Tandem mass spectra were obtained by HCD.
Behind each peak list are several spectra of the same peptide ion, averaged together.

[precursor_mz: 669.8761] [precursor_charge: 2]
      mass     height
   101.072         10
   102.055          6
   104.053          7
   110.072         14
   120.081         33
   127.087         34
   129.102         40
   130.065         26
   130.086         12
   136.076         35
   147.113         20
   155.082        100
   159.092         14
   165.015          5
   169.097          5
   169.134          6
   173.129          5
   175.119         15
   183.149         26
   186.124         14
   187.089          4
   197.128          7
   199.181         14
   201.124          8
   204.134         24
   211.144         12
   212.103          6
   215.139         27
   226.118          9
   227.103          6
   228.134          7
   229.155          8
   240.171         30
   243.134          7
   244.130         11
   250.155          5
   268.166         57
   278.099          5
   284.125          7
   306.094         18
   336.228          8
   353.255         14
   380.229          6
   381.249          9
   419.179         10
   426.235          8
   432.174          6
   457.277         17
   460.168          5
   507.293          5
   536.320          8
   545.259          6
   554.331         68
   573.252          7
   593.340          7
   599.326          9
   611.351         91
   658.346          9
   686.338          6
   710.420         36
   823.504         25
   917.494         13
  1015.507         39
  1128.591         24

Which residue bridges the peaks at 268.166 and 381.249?
The match is leucine or isoleucine (L/I): gap 113.083, residue mass 113.084.

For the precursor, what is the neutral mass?
Take the m/z, subtract 1.00728, multiply what remains by 2, and you get 1337.738 Da.

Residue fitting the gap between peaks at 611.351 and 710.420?
The separation is 99.069, consistent with valine (V) at residue mass 99.068.

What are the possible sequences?
GPILC(diox)LVGPPGVGK, 0.99

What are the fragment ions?
127.087	a2
129.102	y1-18
130.086	y1-17
147.113	y1
155.082	b2
183.149	int. PI-28
186.124	y2-18
204.134	y2
211.144	int. PI
240.171	a3
250.155	b3-18
268.166	b3
353.255	a4
381.249	b4
457.277	y5
554.331	y6
611.351	y7
710.420	y8
823.504	y9

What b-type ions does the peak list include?
b2, b3 and b4.

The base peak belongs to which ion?
m/z 155.082 is assigned as b2, that is, the first 2 residues (GP), charge 1+.